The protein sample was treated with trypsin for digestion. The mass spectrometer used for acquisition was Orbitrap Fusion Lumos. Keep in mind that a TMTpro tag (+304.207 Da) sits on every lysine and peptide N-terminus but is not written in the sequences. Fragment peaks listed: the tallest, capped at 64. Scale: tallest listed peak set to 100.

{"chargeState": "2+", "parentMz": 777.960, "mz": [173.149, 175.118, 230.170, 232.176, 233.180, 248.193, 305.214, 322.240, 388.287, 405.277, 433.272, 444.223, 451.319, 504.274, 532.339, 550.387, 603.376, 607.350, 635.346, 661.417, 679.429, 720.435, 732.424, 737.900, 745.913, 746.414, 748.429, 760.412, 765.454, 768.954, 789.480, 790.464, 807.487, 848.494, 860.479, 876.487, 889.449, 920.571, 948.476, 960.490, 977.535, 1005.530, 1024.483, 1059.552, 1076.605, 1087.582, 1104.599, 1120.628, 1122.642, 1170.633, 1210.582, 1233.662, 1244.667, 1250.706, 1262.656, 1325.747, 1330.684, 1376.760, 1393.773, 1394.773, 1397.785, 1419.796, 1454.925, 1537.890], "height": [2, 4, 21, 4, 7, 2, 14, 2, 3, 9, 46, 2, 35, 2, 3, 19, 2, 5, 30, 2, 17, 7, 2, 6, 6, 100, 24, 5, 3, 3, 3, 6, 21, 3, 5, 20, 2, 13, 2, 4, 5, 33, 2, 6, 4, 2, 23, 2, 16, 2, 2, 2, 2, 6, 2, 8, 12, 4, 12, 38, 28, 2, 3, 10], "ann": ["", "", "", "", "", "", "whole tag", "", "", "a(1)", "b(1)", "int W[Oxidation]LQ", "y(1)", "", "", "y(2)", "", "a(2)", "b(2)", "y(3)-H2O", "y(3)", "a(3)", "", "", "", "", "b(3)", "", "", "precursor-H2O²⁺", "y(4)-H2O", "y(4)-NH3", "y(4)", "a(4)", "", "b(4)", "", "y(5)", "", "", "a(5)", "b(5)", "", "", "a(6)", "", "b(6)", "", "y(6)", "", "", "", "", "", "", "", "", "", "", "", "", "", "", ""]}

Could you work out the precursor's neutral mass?
1553.905 Da, i.e. (m/z − 1.00728) × 2.

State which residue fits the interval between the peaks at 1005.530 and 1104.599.
A gap of 99.069 fits valine (V), residue mass 99.068.

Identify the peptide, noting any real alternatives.
QW[Oxidation]LQEVK - 90%

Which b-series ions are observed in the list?
b1, b2, b3, b4, b5 and b6.

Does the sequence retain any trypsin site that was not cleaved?
No site was missed.